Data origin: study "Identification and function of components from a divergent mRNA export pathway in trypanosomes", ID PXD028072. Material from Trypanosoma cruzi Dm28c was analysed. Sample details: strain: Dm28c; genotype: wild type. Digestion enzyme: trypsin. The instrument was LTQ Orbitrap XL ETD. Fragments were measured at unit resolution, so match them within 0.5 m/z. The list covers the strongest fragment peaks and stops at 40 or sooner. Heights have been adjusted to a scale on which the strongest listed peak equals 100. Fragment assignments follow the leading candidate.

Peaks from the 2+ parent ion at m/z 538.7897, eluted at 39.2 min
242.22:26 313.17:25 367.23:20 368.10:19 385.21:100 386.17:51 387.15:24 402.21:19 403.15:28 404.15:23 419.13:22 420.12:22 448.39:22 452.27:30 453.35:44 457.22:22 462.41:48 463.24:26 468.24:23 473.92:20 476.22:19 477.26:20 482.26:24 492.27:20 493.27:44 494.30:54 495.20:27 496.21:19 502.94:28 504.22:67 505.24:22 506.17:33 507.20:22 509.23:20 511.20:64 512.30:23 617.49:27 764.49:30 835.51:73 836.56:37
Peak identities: 504.22 (y4), 617.49 (y5), 764.49 (y6), 835.51 (y7), 482.26 (y8++), 242.22 (b2), 313.17 (b3), 505.24 (y4 13C), 836.56 (y7 13C)
Sequences that fit: {"LQAFIAEER": "98%"}
Calculated mass: 1075.5662 Da | Mass error: -1.3 ppm | Share of listed intensity explained: 26% | Order taken from the database: A6-R9